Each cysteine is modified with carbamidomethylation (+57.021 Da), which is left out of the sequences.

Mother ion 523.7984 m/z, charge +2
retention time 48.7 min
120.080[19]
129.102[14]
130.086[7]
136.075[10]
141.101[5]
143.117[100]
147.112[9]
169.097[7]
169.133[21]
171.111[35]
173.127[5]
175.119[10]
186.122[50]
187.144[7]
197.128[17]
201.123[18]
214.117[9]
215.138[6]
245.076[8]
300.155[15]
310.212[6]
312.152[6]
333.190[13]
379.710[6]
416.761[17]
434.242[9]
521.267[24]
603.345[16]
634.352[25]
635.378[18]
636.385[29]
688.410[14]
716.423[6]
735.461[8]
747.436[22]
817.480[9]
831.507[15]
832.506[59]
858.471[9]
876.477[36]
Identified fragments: 147.112: y1 +K; 333.190: y2 +W; 434.242: y3 +T; 521.267: y4 +S; 634.352: y5 +L; 747.436: y6 +L; 876.477: y7 +E; 171.111: b2 +GI; 300.155: b3 +E; 129.102: y1-18; 130.086: y1-17; 858.471: y7-18; 143.117: a2; 173.127: int(LS-28); 201.123: int(LS)
Candidates:
- GIELLSTWK (prob. 99%)
PTMs: none
Theoretical neutral mass: 1045.5808 Da
Precursor error: +1.4 ppm
Share of listed intensity explained: 47%
Protein: Putative choline-phosphate cytidylyltransferase (pcyt-1, P49583)
Location: 257-265
Organism: Caenorhabditis elegans
Stretches of unproven order: G1-I2

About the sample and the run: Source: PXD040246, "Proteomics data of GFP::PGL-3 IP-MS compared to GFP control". Sampled organism(s): Caenorhabditis elegans. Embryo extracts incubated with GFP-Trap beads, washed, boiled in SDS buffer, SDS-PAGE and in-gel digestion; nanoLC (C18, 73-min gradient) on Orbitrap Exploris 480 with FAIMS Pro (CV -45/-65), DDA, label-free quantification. Sample details: material: embryos; treatment: heat stress (26 °C); extract: GFP-Trap immunoprecipitation. Proteins were digested with trypsin. Spectra from Orbitrap Exploris 480, fragmentation method HCD.